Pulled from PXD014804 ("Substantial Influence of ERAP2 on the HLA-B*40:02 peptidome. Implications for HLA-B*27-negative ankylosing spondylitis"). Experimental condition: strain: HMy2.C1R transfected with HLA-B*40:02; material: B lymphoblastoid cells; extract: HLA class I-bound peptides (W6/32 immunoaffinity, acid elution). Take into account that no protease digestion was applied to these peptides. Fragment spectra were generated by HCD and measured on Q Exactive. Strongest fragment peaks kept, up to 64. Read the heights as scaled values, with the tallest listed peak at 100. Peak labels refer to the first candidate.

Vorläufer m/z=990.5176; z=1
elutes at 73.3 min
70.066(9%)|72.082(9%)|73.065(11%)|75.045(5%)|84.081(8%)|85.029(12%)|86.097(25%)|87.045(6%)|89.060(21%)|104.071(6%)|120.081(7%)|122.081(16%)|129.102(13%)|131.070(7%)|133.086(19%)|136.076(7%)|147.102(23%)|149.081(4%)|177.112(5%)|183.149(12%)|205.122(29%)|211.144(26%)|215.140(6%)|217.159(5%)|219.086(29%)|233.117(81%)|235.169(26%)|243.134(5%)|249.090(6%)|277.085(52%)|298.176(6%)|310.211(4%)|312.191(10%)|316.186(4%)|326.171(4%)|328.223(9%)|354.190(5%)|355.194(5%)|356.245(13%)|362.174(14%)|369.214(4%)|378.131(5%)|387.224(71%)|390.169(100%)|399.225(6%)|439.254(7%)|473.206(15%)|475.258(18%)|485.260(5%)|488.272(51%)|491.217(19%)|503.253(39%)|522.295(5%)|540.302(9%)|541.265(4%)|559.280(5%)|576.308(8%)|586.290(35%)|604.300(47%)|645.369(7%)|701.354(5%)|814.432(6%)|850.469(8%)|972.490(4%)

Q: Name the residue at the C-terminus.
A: A (alanine).

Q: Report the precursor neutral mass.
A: Using (m/z − 1.00728) × 1, the mass is 989.510 Da.

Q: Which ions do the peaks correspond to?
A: {"387.224": "y4", "488.272": "y5 +T", "277.085": "b2 +M[Oxidation]E", "390.169": "b3 +L", "503.253": "b4 +I", "604.300": "b5 +T", "701.354": "b6 +P", "814.432": "b7 +I", "369.214": "y4-H2O", "326.171": "b3-CH4SO", "439.254": "b4-CH4SO", "540.302": "b5-CH4SO", "586.290": "b5-H2O", "249.090": "a2", "362.174": "a3", "475.258": "a4", "576.308": "a5", "183.149": "int PI-CO", "211.144": "int PI", "215.140": "int IT", "243.134": "int EL", "298.176": "int PIS", "310.211": "int LIT-H2O", "312.191": "int ITP", "328.223": "int LIT", "399.225": "int TPIS", "70.066": "immonium P", "86.097": "immonium L/I"}

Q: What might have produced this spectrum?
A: M[Oxidation]ELITPISA
Estimated probability: 99%
Other contenders: none in contention

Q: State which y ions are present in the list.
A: y4 and y5.

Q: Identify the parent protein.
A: THO complex subunit 5 (THOC5, Q13769), residues 383 to 391.

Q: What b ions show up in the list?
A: b2, b3, b4, b5, b6 and b7.